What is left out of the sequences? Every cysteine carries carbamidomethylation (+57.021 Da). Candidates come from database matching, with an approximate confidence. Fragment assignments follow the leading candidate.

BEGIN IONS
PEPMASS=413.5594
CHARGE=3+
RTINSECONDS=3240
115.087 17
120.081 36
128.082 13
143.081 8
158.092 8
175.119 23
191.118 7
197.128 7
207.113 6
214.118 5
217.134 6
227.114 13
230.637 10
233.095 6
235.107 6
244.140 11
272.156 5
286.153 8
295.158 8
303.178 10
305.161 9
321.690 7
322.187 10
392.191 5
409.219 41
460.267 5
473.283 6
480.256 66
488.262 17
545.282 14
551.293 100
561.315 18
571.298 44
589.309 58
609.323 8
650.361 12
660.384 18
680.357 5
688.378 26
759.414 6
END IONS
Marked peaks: y1 +R (175.119) | y2 +F (322.187) | y3 +S (409.219) | y4 +A (480.256) | y5 +A (551.293) | y6 +V (650.361) | b2 +SR (244.140) | b4 +PF (488.262) | b5 +T (589.309) | b5++ (295.158) | b6 +V (688.378) | b7 +A (759.414) | y1-NH3 (158.092) | y2-NH3 (305.161) | y3-NH3 (392.191) | b2-NH3 (227.114) | b5-H2O (571.298) | b5-H2O++ (286.153) | a4 (460.267) | a5 (561.315) | a6 (660.384) | AA-CO internal (115.087) | AA internal (143.081) | SF-CO internal (207.113) | SF internal (235.107) | immonium F (120.081)
Assignment: SRPFTVAASFR [0.99]
Molecular formula: C56H87N17O15 | Monoisotopic mass: 1237.6568 Da | Share of listed intensity explained: 84% | Cleavages seen: 8 of 10 | Source protein: LIM domain and actin-binding protein 1 (Lima1, Q9ERG0) | Residues: 586-596 | Species: Mus musculus

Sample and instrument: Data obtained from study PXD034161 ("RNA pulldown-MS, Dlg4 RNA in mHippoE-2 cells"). The material is from Mus musculus. Conditions of this sample: strain: mHippoE-2; material: hippocampal cell line lysate; extract: RNA pulldown, streptavidin-agarose, biotin elution. Proteins were subjected to digestion with trypsin. Spectrometer: Q Exactive HF.